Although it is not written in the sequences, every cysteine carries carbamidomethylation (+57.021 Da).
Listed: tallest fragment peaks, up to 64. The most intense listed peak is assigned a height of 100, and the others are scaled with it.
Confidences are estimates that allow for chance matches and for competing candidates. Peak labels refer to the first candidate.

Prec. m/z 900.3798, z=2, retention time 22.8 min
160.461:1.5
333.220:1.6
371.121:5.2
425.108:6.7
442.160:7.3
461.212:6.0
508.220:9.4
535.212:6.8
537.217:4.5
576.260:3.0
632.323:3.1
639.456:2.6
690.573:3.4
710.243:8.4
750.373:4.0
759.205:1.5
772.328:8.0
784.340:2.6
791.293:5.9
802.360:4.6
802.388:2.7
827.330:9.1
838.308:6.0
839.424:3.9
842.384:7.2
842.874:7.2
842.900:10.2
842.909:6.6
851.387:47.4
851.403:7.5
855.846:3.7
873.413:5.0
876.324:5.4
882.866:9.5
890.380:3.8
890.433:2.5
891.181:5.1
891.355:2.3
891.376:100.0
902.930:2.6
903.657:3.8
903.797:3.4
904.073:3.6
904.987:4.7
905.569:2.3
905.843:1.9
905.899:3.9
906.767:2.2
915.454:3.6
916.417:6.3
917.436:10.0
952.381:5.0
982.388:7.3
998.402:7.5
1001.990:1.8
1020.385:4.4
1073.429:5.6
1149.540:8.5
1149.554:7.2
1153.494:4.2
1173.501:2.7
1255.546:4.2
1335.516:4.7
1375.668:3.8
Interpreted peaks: no ion series assigned
Interpretation: no reliable match
Neutral mass: 1798.745 Da

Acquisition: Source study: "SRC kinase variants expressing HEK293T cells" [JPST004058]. Species of origin: Homo sapiens. Sample details: strain: HEK293T; material: cell lysate; extract: TiO2 phosphopeptide enrichment. Peptides were generated by digestion with trypsin.